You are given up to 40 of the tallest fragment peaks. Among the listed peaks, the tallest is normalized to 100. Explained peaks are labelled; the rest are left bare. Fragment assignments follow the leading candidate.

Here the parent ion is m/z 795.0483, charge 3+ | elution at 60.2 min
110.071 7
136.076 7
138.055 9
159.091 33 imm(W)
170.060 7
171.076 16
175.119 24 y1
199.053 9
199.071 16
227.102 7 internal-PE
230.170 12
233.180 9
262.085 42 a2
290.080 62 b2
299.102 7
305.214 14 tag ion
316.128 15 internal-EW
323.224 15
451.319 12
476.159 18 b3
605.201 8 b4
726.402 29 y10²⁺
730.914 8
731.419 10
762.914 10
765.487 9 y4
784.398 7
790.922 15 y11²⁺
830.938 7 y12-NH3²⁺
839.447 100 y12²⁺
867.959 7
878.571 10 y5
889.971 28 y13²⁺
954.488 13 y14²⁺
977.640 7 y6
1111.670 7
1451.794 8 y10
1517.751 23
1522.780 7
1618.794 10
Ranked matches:
  C[Carbamidomethyl]EWETPEGC[Carbamidomethyl]EQVLTGK[TMTpro]R	0.99
Chemical formula: C94[13C]7H160N26[15N]2O34S2
Theoretical neutral mass: 2382.1269 Da
Precursor error: -1.6 ppm
Share of listed intensity explained: 68%
Taxon: Homo sapiens
Order taken from the database: C1-E2, G8-Q11, T14-K16

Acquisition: The sample was prepared from Homo sapiens. The proteins underwent trypsin digestion. The mass spectrometer used was Orbitrap Exploris 480, with HCD as the fragmentation method.